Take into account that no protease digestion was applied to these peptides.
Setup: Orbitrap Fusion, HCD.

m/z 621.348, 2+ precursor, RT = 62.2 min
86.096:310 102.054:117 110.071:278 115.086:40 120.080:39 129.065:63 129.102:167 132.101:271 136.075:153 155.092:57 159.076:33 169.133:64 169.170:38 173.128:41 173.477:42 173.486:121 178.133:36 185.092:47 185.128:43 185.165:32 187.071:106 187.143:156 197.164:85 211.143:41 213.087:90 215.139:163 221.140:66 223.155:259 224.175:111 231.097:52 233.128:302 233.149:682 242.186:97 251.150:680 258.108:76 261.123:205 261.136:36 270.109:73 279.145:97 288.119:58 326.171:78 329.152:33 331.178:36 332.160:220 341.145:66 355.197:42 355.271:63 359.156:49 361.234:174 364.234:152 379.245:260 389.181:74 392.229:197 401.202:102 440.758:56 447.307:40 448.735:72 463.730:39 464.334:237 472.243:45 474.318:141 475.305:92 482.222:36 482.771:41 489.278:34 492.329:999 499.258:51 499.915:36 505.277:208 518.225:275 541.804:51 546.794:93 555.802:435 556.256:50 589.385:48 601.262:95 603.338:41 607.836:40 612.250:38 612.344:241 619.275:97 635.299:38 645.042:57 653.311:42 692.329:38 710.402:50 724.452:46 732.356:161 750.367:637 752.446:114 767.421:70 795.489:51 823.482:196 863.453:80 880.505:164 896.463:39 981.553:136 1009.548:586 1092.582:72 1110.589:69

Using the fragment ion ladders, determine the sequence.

The precursor at m/z 621.348, charge 2+, has a neutral mass of 1240.681 Da.

y series, read from the C-terminus, starting from water plus a proton (19.018):
y1 132.101: +113.083 = L/I
y2 233.149: +101.048 = T
y 653.311: +420.162 = an unresolved gap
y 750.367: +97.056 = P
y 863.453: +113.086 = L/I
Last y ion to whole peptide (MH+): 378.24 = an unresolved gap

Stepping through the b ions from the N-terminus, beginning from a proton (1.007):
b2 242.186: +241.179 = possibly K + L/I
b3 379.245: +137.059 = H
b4 492.329: +113.084 = L/I
b5 589.385: +97.056 = P
b6 752.446: +163.061 = Y
b7 823.482: +71.036 = A
b8 880.505: +57.023 = G
b9 1009.548: +129.043 = E
b10 1110.589: +101.041 = T
From the last b ion up to MH+ less water: 113.09 = L/I

That gives {241.179}HLPYAGETL; these steps do not settle the rest. Leu and Ile weigh the same, so both are written L.

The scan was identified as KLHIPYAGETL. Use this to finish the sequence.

- KL: calculated 241.179, observed 241.179
Whole peptide: calculated 1240.682 Da, measured 1240.681.

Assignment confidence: confident, 99%
Annotation: 86.10 is imm(L/I), 102.05 is imm(E), 110.07 is imm(H), 129.07 is AG internal, 132.10 is y1, 136.08 is imm(Y), 159.08 is GE-CO internal, 187.07 is GE internal, 211.14 is IP internal, 213.09 is ET-H2O internal, 215.14 is y2-H2O, 223.16 is LH-CO internal, 224.18 is b2-H2O, 231.10 is ET internal, 233.13 is PY-CO internal, 233.15 is y2, 242.19 is b2, 251.15 is LH internal, 258.11 is AGE internal, 261.12 is PY internal, 270.11 is GET-H2O internal, 288.12 is GET internal, 332.16 is PYA internal, 359.16 is AGET internal, 361.23 is b3-H2O, 364.23 is LHI internal, 379.25 is b3, 389.18 is PYAG internal, 401.20 is y4-H2O, 440.76 is b8++, 464.33 is a4, 472.24 is y5-H2O, 474.32 is b4-H2O, 475.31 is b4-NH3, 492.33 is b4, 505.28 is b9++, 518.23 is PYAGE internal, 546.79 is b10-H2O++, 555.80 is b10++, 589.39 is b5, 612.34 is p-H2O++, 619.28 is PYAGET internal, 635.30 is y6-H2O, 653.31 is y6, 724.45 is a6, 732.36 is y7-H2O, 750.37 is y7, 752.45 is b6, 795.49 is a7, 823.48 is b7, 863.45 is y8, 880.51 is b8, 981.55 is a9, 1009.55 is b9, 1092.58 is b10-H2O, 1110.59 is b10